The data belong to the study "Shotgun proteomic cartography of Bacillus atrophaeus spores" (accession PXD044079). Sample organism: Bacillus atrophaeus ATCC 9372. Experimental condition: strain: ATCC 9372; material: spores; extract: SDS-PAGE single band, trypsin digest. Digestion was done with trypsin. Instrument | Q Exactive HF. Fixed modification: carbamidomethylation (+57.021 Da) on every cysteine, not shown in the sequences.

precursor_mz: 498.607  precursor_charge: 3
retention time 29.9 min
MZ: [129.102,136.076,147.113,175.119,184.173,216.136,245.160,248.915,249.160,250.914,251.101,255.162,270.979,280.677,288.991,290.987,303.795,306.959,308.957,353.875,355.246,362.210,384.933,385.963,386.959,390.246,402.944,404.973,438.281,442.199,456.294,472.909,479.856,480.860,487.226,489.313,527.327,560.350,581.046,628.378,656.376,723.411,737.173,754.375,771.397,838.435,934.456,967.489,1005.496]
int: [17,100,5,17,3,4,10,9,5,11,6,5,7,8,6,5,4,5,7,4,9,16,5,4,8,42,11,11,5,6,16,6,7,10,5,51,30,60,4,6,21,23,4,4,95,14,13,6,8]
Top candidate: RVVTAEDYAVSKR
Estimated confidence: 99%
Next best: none in contention
Modified residues: none
Formula: C64H108N20O21
Calculated mass: 1492.7998 Da
Intensity explained: 76%
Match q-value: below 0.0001
Source protein: Phosphoglucomutase (BATR1942_02255, A0ABN3Z9K5)
Protein's organism: Bacillus atrophaeus
Observed mass: 1492.799 Da
Interpreted peaks: 136.076 is immonium Y, 175.119 is y1, 216.136 is int. SK, 245.160 is y4++, 255.162 is b5-H2O++, 280.677 is y5++, 355.246 is b3, 362.210 is y6++, 390.246 is y3, 438.281 is b4-H2O, 456.294 is b4, 489.313 is y4, 527.327 is b5, 560.350 is y5, 628.378 is a6, 656.376 is b6, 723.411 is y6, 754.375 is b7-NH3, 771.397 is b7, 838.435 is y7, 934.456 is b8, 967.489 is y8, 1005.496 is b9